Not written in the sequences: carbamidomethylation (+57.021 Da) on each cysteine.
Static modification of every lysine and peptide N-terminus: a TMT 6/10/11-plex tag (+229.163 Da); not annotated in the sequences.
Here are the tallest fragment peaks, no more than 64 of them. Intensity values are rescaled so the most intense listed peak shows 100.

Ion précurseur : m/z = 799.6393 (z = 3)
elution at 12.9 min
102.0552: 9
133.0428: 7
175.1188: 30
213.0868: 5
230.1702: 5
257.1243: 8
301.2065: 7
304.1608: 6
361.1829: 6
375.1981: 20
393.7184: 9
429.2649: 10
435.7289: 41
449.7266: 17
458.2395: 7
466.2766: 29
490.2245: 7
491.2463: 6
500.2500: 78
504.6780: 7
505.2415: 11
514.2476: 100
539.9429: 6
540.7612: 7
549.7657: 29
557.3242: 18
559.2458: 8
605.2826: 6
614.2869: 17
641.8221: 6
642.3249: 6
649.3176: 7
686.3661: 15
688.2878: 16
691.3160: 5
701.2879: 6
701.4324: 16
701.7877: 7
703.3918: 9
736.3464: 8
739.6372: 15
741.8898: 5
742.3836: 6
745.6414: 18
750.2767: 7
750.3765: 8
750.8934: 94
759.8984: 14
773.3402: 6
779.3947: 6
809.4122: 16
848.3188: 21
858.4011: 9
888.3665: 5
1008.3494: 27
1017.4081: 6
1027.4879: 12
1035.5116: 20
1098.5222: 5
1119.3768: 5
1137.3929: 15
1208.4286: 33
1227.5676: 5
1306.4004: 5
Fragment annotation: 1208.4286 -> y10-H3PO4; 175.1188 -> y1; 1008.3494 -> y8-H3PO4; 848.3188 -> y7-H3PO4; 375.1981 -> y3; 557.3242 -> b3; 688.2878 -> y6-H3PO4; 686.3661 -> b4; 1137.3929 -> y9-H3PO4; 1027.4879 -> b7-CH4SO; 429.2649 -> b2; 102.0552 -> Imm-E; 559.2458 -> y5-H3PO4; 490.2245 -> y4; 504.6780 -> y8-H3PO4++; 133.0428 -> Imm-C(cam); 301.2065 -> b1; 304.1608 -> y2; 230.1702 -> cleaved tag; 1306.4004 -> y10; 1227.5676 -> b9-CH4SO; 1098.5222 -> b8-CH4SO
Sequences that fit:
#1 AQQEM[Oxidation]EEAECCES[Phospho]DAER, 0.90
Mods: oxidation on M5 and phosphorylation on S13
Molecular formula: C85[13C]4H143N25[15N]O43PS3
Monoisotopic mass: 2395.8807 Da
Error: +6.4 ppm
Share of listed intensity explained: 29%
Species: Danio rerio
Precursor neutral mass: 2395.896 Da

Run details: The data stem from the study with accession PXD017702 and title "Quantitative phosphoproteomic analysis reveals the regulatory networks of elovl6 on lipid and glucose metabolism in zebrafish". The sample was obtained from Danio rerio. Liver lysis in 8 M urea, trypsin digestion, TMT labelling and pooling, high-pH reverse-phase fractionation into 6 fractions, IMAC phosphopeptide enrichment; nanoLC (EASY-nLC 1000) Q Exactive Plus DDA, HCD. Sample conditions: material: liver; extract: IMAC phosphopeptide enrichment; tmt mix: wild type and elovl6 knockout livers. Peptides were produced with trypsin as the protease. Setup: Q Exactive Plus, HCD.